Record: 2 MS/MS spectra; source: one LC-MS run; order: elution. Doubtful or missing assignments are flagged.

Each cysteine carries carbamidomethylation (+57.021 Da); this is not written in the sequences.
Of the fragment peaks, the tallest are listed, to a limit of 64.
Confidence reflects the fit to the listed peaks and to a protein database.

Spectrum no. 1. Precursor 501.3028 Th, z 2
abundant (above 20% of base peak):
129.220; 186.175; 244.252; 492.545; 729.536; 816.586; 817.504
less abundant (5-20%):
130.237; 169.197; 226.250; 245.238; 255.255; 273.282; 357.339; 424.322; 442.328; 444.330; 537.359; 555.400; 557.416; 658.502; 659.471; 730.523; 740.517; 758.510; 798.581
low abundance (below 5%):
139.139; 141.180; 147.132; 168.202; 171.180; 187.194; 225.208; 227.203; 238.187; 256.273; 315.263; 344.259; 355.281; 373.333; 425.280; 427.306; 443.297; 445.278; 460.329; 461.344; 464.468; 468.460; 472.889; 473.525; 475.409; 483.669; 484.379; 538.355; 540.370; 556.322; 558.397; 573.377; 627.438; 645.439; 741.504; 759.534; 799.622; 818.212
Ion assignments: no assignments
Ranking: {"GKSATLSLPK": "possible, 60%"}

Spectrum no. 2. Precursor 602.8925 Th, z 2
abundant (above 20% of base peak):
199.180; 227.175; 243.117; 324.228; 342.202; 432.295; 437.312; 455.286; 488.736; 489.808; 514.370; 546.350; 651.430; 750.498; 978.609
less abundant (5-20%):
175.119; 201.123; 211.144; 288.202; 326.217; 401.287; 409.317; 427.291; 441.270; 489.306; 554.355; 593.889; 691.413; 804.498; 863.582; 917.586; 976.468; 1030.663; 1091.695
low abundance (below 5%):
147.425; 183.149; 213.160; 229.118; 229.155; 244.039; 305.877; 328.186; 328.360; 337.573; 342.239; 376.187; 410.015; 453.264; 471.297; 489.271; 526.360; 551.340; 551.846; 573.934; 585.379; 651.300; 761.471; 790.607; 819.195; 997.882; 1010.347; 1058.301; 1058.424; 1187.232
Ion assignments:
- y(1) +R, 175.119
- y(2) +L, 288.202
- y(3) +L, 401.287
- y(4) +L, 514.370
- y(5) +H, 651.430
- y(5)++, 326.217
- y(6) +V, 750.498
- y(7) +L, 863.582
- y(7)++, 432.295
- y(8) +D, 978.609
- y(8)++, 489.808
- y(9) +I, 1091.695
- y(9)++, 546.350
- b(2) +II, 227.175
- b(3) +D, 342.202
- b(4) +L, 455.286
- b(5) +V, 554.355
- b(6) +H, 691.413
- b(7) +L, 804.498
- b(8) +L, 917.586
- b(9) +L, 1030.663
- a(2), 199.180
- a(4), 427.291
- a(5), 526.360
- parent-H2O++, 593.889
- internal ID-CO, 201.123
- internal LV, 213.160
- internal ID, 229.118
- internal DLV, 328.186
- internal IDLV, 441.270
Ranking: {"IIDLVHLLLR": "confident, 99%"}
Molecular formula: C57H101N15O13

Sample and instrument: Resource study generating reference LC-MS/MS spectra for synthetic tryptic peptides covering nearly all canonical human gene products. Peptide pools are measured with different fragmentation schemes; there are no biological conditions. Recorded for this sample: run type: standard. Fragmentation by HCD. Origin: chemical peptide synthesis.